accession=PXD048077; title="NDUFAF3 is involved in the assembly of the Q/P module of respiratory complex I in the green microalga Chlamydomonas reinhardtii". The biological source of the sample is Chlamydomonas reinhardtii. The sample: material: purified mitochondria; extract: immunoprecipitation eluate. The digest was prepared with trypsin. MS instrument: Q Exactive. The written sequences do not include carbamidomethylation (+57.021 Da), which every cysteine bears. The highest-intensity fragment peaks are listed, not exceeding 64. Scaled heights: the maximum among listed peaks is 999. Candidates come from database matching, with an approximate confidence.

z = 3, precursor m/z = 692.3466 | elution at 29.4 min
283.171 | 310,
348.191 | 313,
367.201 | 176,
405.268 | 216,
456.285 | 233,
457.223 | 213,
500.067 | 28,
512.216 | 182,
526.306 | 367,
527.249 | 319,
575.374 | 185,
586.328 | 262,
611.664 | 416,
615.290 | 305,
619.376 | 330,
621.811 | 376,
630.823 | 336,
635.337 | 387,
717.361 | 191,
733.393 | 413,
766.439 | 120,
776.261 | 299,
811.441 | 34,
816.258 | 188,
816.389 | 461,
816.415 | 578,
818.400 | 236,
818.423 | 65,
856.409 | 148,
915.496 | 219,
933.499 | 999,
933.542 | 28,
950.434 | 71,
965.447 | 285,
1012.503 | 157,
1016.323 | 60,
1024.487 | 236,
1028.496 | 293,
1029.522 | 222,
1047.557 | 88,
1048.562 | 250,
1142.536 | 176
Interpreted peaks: 816.42 (y8) | 733.39 (b6) | 621.81 (b11-17^2+) | 615.29 (y12^2+) | 1028.50 (y10) | 586.33 (y6-18) | 456.29 (b4) | 915.50 (b8-18) | 457.22 (y9-18^2+) | 367.20 (b6^2+) | 1142.54 (y11) | 1047.56 (b9)
Proposed peptide: KDVLYNLSNPDPDAEASVK
Estimated confidence: 90%
Mods: none; Formula: C90H143N23O33; Theoretical neutral mass: 2074.0219 Da; Explained intensity: 31%; Cleavages seen: 6 of 18; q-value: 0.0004; From protein: Uncharacterized protein (CHLRE_13g581600v5, A8HTX7); Residues: 37-55; Organism: Chlamydomonas reinhardtii; Observed mass: 2074.018 Da; Order not fixed by the main ion series: K1-L4, Y5-N6, P10-D11, P12-K19